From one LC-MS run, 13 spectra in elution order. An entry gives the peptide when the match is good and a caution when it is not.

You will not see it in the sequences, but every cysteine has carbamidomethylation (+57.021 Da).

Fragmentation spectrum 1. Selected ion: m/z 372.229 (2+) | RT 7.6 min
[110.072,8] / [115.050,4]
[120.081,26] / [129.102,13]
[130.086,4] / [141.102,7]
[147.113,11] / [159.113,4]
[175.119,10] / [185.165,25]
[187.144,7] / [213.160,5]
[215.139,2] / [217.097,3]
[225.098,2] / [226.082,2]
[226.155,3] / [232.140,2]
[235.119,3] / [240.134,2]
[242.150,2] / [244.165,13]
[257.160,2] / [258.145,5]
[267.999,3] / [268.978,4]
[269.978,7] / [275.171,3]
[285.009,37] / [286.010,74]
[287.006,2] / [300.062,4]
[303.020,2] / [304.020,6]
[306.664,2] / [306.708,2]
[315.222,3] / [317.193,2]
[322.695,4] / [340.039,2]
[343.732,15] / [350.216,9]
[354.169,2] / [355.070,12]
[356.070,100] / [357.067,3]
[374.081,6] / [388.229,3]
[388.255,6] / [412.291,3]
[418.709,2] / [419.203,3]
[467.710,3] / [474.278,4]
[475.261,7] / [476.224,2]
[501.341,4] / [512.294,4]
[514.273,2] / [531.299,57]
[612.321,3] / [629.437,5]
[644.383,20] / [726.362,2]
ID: unassigned
Part of the spectrum fits: FNQNHSAAAR, 3+, precursor 372.52. Ions: y1 175.12, y3 317.19, y4 388.23, y5 475.26, y6 612.32, y7 726.36

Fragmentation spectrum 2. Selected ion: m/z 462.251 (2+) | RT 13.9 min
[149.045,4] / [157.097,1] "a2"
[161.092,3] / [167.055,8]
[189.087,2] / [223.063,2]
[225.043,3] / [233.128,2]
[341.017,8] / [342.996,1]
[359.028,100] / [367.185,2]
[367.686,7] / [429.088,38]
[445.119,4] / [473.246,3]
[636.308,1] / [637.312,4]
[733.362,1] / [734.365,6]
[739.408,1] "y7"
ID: SPPPPSSVR - tentative

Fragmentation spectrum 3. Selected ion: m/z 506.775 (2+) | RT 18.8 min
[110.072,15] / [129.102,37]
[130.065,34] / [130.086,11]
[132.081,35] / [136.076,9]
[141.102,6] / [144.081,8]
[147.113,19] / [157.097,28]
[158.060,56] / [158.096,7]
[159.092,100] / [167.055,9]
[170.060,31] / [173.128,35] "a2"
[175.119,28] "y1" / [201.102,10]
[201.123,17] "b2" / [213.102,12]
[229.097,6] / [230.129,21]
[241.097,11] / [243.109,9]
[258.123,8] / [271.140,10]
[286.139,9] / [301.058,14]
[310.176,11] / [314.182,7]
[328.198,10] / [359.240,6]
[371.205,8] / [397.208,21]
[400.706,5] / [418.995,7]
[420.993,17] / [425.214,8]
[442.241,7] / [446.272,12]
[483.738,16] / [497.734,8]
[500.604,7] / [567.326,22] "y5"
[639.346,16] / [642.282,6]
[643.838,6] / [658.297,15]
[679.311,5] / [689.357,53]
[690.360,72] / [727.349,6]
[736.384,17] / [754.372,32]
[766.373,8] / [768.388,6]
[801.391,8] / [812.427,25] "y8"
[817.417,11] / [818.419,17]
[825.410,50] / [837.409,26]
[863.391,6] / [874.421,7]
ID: TVSSAPPTPR - speculative

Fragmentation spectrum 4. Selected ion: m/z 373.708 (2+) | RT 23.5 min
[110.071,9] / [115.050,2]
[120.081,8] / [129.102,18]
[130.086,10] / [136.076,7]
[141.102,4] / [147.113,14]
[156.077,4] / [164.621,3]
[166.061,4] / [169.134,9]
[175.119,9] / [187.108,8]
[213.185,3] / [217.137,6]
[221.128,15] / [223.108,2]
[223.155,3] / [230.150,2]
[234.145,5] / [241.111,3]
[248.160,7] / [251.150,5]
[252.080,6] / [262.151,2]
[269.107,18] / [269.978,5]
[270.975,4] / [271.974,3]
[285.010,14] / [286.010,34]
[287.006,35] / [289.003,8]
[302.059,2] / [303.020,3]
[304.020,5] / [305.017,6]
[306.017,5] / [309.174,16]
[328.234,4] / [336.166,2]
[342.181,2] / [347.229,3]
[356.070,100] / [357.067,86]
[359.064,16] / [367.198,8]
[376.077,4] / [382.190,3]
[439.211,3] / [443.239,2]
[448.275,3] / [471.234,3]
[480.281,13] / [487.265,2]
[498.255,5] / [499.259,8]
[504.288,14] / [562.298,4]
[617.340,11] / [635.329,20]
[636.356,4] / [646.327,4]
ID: no peptide assigned

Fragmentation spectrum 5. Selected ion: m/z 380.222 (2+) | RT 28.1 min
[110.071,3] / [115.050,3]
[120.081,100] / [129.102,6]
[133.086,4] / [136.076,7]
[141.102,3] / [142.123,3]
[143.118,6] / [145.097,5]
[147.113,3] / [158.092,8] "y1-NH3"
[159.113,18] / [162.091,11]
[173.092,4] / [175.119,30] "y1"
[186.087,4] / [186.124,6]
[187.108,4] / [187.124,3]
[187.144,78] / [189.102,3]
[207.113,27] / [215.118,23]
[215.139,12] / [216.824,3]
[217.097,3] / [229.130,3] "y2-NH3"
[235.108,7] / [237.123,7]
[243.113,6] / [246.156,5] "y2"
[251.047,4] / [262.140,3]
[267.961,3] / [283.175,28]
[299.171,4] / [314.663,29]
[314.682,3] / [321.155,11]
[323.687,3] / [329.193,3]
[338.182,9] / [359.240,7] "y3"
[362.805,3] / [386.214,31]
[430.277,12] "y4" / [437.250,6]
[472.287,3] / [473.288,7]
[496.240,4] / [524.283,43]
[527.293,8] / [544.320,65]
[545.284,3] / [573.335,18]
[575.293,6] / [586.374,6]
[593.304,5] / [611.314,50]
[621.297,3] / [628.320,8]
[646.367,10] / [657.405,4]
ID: LSEAIAR - speculative

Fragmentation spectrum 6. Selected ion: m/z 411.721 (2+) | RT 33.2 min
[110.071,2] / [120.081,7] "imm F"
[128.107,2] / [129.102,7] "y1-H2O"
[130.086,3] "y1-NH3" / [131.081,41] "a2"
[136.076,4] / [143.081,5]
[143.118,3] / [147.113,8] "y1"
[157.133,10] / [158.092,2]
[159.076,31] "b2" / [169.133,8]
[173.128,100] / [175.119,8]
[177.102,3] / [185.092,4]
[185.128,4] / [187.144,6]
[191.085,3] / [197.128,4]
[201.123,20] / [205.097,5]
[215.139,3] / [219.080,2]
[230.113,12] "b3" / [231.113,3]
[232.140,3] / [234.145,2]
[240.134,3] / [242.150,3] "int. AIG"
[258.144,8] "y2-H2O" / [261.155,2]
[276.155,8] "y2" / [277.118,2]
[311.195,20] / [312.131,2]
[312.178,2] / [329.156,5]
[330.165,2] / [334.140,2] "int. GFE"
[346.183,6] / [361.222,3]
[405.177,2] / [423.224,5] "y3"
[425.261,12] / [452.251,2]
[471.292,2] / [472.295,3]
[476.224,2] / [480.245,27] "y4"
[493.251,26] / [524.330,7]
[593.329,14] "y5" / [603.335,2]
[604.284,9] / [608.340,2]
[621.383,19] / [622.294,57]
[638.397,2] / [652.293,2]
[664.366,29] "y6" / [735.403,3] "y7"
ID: SAAIGFEK - firm
Modifications: none; Molecular formula: C37H59N9O12; Intensity explained: 34%; Backbone bonds with an ion: 7 of 7
Likely interfering peptide: SLEFNGR, 2+, precursor 411.71. Ions: y1 175.12, b2 201.12, y2 232.14, b3 330.17, y3 346.18, y4 493.25, y5 622.29

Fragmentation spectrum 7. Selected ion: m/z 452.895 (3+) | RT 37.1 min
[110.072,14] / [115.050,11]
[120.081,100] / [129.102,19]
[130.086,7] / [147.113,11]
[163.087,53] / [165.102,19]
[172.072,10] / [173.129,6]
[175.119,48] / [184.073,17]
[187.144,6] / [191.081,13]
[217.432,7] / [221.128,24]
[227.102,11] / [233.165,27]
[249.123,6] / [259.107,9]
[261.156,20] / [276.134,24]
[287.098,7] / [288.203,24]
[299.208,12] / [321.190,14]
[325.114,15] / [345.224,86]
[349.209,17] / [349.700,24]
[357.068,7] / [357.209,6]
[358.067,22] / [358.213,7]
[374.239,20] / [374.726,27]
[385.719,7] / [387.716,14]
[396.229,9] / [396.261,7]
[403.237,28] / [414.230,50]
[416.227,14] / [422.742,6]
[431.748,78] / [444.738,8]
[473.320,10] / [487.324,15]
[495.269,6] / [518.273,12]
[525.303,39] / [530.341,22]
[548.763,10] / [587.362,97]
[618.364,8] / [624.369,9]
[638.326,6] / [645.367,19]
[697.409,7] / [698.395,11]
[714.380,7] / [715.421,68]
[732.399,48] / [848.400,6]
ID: unassigned
Part of the spectrum fits: GNDMILGGK, 2+, precursor 452.73. Ions: y1 147.11, b2 172.07, y3 261.16, b3 287.10, y4 374.24, y5 487.32, y6 618.36

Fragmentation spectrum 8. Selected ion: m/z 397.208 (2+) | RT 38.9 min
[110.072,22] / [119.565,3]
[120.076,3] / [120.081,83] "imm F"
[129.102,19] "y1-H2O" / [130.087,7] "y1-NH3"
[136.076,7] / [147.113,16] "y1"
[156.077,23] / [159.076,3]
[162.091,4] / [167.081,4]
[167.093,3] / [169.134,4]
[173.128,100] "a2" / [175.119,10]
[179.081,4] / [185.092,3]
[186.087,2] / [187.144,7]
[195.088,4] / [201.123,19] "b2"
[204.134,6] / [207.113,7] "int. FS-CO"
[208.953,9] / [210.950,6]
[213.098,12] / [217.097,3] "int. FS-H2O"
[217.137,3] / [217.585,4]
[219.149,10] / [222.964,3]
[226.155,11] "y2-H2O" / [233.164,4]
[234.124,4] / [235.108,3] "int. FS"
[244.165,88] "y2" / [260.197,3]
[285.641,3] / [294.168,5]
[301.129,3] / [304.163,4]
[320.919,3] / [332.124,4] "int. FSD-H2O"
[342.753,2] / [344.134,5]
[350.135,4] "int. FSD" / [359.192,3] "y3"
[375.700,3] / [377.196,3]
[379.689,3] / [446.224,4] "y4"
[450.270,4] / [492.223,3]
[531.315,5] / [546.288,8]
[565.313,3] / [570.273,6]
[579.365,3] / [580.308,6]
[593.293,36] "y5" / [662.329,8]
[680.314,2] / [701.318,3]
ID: SLFSDPK - good
Modifications: none; Molecular formula: C36H56N8O12; Intensity explained: 61%; Backbone bonds with an ion: 5 of 6

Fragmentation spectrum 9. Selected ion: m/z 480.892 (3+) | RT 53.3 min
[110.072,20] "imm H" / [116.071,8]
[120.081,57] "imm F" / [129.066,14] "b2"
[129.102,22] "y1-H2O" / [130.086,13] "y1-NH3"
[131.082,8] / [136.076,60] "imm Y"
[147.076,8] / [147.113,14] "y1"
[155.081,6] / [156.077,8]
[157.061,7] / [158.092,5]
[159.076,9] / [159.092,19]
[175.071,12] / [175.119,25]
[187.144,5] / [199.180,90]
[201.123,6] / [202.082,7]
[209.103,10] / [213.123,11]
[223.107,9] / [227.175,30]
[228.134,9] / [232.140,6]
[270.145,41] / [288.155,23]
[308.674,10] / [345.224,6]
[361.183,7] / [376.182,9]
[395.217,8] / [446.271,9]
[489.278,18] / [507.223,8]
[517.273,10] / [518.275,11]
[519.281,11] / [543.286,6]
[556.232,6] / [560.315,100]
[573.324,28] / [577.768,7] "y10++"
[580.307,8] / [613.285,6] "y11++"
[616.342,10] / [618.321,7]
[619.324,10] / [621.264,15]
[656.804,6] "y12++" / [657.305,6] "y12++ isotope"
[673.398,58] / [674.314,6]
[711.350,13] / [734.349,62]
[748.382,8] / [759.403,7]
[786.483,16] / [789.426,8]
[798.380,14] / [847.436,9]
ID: GASADSGHYMAFVK - fair
Likely interfering peptide: SSLIANISR, 2+, precursor 480.78. Ions: b2 175.07, y1 175.12, b3 288.16, y4 489.28, y5 560.32, y6 673.40, y7 786.48

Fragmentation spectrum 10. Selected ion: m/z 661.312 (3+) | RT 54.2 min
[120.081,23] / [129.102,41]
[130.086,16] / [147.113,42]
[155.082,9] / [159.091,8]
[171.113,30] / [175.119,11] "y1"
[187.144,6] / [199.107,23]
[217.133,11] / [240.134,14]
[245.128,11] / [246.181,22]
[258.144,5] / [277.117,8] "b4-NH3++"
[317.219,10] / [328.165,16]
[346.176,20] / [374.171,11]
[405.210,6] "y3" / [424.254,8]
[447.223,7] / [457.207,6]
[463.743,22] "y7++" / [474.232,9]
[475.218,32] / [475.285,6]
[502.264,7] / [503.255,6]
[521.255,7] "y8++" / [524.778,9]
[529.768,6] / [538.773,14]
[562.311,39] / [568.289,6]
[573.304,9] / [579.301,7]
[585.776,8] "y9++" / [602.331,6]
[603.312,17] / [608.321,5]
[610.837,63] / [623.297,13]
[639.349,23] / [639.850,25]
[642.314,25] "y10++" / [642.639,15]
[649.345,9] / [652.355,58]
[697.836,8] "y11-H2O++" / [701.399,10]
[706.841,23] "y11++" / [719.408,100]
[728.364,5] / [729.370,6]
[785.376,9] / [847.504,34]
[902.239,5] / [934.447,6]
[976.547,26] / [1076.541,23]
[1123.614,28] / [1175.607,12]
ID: [Gln->pyro-Glu]-QSEK[GG]ELEDHLRDTER - good
Modifications: cyclisation to pyroglutamate on the N-terminus and a diglycine remnant of ubiquitin on K4; Molecular formula: C80H128N26O33; Intensity explained: 11%; Backbone bonds with an ion: 7 of 14
Likely interfering peptide: TPFEKPFSAAVK, 2+, precursor 661.36. Ions: y1 147.11, b2 199.11, y2 246.18, y3 317.22, b3 346.18, b4 475.22, y5 475.29, b5 603.31, y7 719.41, y8 847.50, y9 976.55, b10 1076.54, y10 1123.61, b11 1175.61

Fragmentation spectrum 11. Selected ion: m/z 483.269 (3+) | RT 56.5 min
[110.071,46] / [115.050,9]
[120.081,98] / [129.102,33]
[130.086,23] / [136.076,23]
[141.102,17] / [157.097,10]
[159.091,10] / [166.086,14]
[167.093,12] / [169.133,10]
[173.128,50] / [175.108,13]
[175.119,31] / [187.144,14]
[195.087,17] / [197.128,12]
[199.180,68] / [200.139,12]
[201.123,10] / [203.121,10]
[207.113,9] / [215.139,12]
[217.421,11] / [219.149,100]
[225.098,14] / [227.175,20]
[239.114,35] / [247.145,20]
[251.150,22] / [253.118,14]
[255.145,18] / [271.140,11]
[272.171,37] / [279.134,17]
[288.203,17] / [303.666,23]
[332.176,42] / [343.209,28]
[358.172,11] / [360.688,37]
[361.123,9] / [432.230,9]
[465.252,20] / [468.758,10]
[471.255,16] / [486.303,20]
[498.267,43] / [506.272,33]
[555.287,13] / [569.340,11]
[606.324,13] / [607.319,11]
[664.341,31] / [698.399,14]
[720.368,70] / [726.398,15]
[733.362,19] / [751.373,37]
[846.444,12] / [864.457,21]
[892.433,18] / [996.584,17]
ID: none found

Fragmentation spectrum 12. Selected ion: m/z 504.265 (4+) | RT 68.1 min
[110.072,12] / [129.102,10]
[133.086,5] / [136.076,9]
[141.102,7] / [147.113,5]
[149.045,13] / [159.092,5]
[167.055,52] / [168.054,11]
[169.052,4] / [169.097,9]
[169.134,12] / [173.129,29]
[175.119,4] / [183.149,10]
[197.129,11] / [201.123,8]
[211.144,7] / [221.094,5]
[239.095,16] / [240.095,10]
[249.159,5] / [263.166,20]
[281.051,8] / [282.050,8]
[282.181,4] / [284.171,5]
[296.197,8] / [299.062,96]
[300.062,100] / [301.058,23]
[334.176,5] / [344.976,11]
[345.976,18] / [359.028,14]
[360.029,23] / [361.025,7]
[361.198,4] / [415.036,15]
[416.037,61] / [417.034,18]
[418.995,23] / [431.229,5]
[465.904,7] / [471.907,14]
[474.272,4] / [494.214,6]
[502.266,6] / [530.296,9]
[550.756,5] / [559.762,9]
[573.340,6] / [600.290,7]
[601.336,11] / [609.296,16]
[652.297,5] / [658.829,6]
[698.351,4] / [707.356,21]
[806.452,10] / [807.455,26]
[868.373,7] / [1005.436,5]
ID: no confident match

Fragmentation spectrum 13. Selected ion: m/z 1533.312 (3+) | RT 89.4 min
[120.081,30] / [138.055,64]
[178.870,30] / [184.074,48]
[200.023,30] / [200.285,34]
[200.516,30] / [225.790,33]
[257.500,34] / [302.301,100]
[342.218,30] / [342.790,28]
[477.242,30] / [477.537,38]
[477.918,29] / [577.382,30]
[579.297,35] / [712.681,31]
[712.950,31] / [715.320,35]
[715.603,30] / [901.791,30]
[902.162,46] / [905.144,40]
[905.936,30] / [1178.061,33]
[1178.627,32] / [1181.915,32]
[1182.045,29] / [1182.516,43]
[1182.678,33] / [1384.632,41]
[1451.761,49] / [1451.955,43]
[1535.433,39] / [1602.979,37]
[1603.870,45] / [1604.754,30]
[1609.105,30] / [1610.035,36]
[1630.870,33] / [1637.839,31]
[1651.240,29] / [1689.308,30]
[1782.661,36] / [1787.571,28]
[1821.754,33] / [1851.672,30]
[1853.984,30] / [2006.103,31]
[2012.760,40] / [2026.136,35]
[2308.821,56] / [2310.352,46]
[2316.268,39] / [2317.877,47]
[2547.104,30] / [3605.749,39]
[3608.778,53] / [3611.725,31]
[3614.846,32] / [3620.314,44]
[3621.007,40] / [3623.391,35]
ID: none found

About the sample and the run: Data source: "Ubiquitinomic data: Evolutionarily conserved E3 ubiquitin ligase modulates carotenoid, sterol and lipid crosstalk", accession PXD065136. Taxonomy: Phaffia rhodozyma. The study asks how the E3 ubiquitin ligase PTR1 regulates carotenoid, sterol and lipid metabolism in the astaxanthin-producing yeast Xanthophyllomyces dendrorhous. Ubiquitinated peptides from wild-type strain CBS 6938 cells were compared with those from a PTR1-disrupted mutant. The sample: strain: CBS 6938; genotype: wild type; material: cells; time: 12 h culture; extract: K-ε-GG ubiquitin remnant peptide enrichment. The digesting enzyme was trypsin. Instrument = Q Exactive HF-X; fragmentation = HCD.